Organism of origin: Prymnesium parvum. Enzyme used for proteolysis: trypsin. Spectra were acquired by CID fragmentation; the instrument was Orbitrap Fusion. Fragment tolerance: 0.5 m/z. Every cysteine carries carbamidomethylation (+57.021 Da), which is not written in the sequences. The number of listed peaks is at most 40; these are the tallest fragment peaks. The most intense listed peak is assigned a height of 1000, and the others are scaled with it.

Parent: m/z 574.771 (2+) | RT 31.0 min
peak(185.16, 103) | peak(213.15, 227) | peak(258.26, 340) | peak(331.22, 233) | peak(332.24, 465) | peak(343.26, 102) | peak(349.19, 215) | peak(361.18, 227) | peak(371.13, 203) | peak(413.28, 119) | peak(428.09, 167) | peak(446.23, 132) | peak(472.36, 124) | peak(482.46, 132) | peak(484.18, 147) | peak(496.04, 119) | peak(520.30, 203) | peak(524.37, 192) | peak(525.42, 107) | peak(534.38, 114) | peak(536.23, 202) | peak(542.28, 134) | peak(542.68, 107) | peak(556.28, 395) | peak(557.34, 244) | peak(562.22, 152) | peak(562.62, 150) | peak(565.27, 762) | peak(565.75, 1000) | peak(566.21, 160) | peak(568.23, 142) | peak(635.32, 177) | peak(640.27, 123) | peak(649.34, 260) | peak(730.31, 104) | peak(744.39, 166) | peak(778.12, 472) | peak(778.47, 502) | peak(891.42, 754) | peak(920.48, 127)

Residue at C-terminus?
Residue: arginine (R).

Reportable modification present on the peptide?
Nope.

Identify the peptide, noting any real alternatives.
TGVIEEDETR (0.99)

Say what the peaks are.
- 520.30: y4
- 649.34: y5
- 778.47: y6
- 891.42: y7
- 446.23: y7^2
- 496.04: y8^2
- 524.37: y9^2
- 258.26: b3
- 371.13: b4
- 744.39: b7
- 343.26: a4
- 472.36: a5
- 565.75: p-H2O^2

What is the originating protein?
Protein kinase domain-containing protein (AB1Y20_003744, A0AB34J5K2), residues 273 to 282.

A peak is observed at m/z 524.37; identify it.
At m/z 524.37: y9^2, corresponding to the last 9 residues (GVIEEDETR), charge 2+.